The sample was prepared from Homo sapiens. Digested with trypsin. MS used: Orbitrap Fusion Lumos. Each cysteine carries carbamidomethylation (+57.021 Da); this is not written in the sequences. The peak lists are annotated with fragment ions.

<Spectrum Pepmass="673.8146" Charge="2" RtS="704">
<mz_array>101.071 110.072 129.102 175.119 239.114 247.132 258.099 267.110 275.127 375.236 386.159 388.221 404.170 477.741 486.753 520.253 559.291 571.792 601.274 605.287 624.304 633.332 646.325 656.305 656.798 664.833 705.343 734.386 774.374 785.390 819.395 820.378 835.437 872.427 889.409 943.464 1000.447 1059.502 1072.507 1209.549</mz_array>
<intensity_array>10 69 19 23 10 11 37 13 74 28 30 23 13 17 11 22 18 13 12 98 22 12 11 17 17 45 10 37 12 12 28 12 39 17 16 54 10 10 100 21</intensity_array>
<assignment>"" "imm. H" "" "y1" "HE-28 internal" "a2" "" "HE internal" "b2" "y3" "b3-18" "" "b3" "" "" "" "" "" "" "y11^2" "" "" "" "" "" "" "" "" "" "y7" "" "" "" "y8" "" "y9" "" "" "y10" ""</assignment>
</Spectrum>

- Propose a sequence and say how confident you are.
  HHEASSHADISR
Estimated confidence: very strong, 99%